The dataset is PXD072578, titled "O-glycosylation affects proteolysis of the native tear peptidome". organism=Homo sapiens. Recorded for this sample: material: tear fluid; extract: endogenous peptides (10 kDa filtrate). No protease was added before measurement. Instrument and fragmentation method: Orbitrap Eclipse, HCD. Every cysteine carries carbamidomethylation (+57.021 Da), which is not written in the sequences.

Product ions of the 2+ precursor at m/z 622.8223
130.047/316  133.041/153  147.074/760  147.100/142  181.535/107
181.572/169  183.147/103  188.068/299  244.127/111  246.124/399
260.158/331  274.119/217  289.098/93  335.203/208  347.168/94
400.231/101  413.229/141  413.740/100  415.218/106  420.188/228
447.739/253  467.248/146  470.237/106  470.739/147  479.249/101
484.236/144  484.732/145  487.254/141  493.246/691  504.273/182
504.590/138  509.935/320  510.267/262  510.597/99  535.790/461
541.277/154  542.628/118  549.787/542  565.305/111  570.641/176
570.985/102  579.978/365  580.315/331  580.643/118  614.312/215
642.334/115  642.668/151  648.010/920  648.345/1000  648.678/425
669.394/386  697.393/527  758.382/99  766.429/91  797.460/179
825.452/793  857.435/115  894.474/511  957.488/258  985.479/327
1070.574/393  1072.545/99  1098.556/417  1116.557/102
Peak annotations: 147.074 = y1 +Q, 260.158 = y2 +I, 420.188 = y3 +C, 758.382 = y6 +PIQ, 1116.557 = y9 +RDS, 400.231 = b3 +KRD, 487.254 = b4 +S, 697.393 = b6 +PI, 825.452 = b7 +Q, 413.229 = b7^2+, 985.479 = b8 +C, 493.246 = b8^2+, 1098.556 = b9 +I, 549.787 = b9^2+, 130.047 = y1-NH3, 470.237 = b4-NH3, 484.236 = b8-H2O^2+, 484.732 = b8-NH3^2+, 541.277 = b9-NH3^2+, 669.394 = a6, 797.460 = a7, 957.488 = a8, 1070.574 = a9, 614.312 = precursor-NH3^2+, 133.041 = C(cam) immonium
Possible identities:
1. KRDSPIQCIQ | 99%
Elemental formula: C51H89N17O17S | Calculated mass: 1243.6343 Da | Intensity explained: 46% | Species: Homo sapiens